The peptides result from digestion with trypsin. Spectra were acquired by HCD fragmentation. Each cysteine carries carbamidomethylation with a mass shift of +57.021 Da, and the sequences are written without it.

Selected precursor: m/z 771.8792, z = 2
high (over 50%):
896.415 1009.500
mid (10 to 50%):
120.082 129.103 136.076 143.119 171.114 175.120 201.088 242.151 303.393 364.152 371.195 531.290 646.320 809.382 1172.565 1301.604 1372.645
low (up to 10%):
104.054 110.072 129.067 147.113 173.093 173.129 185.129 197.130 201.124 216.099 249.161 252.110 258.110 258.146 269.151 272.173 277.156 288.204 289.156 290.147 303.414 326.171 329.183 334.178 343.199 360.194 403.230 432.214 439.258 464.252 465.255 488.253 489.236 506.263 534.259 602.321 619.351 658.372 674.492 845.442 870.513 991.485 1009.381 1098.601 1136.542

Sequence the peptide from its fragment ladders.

Neutral precursor mass: 1541.744 Da, from m/z 771.8792 at charge 2+.

y series | from C-terminus | start H2O + H+ (19.018):
y1 175.120: +156.102 = R
y2 290.147: +115.027 = D
y3 403.230: +113.083 = L/I
y4 531.290: +128.060 = Q
y5 646.320: +115.030 = D
y6 809.382: +163.062 = Y
y7 896.415: +87.033 = S
y8 1009.500: +113.085 = L/I
y9 1172.565: +163.065 = Y
y10 1301.604: +129.039 = E
y11 1372.645: +71.041 = A
Last y ion to whole peptide (MH+): 170.11 = a gap (could be A + V, or G + L/I, in either order)

b ions: N-terminus first, starting mass one proton (1.007):
b2 171.114: +170.107 = a gap (could be A + V, or G + L/I, in either order)
b3 242.151: +71.037 = A
b4 371.195: +129.044 = E
b5 534.259: +163.064 = Y

That gives <gap 170.107>AEYLSYDQLDR; these steps do not settle the rest. L stands for leucine or isoleucine, which have the same mass.

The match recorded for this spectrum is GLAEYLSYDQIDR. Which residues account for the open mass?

GL weighs 170.106, for the gap of 170.107.
Peptide mass: 1541.736 Da (calculated).

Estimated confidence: 99%
Assignments: 175.120 = y1 +R, 290.147 = y2 +D, 403.230 = y3 +I, 531.290 = y4 +Q, 646.320 = y5 +D, 809.382 = y6 +Y, 896.415 = y7 +S, 1009.500 = y8 +L, 1172.565 = y9 +Y, 1301.604 = y10 +E, 1372.645 = y11 +A, 171.114 = b2 +GL, 242.151 = b3 +A, 371.195 = b4 +E, 534.259 = b5 +Y, 991.485 = y8-H2O, 143.119 = a2, 343.199 = a4, 506.263 = a5, 173.093 = int(AE-CO), 173.129 = int(LS-CO), 185.129 = int(LA), 201.088 = int(AE), 201.124 = int(LS), 249.161 = int(YL-CO), 277.156 = int(YL), 364.152 = int(AEY), 136.076 = immonium Y